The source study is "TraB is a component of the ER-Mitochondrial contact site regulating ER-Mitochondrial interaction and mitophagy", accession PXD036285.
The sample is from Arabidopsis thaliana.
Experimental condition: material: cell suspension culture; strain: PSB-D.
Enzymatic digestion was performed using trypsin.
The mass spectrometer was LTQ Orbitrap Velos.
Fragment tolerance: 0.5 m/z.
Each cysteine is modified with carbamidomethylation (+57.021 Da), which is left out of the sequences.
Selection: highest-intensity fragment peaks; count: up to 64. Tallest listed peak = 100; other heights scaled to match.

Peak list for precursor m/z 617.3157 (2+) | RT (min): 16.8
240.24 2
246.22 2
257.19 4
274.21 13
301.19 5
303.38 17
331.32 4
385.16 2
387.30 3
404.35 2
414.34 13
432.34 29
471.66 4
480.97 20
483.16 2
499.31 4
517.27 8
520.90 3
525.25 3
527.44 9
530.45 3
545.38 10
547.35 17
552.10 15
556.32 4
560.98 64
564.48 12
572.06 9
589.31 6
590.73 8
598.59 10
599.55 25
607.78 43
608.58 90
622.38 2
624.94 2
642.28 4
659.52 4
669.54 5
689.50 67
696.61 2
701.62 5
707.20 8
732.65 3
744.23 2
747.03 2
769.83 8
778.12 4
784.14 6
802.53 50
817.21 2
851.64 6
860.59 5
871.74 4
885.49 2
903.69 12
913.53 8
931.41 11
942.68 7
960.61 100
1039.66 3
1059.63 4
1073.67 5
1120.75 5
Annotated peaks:
246.22 a2
274.21 b2
303.38 y2
331.32 b3
404.35 a4
414.34 y3-H2O or b4-H2O
432.34 y3 or b4
480.97 y9^2
527.44 b5-H2O
545.38 b5
547.35 y4
552.10 y10-H2O^2
560.98 y10^2
608.58 prec-H2O^2
689.50 y6
802.53 y7
885.49 y8-H2O
903.69 y8
913.53 b9-H2O
931.41 b9
942.68 y9-H2O
960.61 y9
1059.63 b10
1120.75 y10
Suggested sequence: ICGTIAADEKR [almost certain]
Modified residues: only the fixed ones; Share of listed intensity explained: 70%; Bond coverage: 8 of 10; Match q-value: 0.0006; Precursor neutral mass: 1232.617 Da; Order taken from the database: D8-E9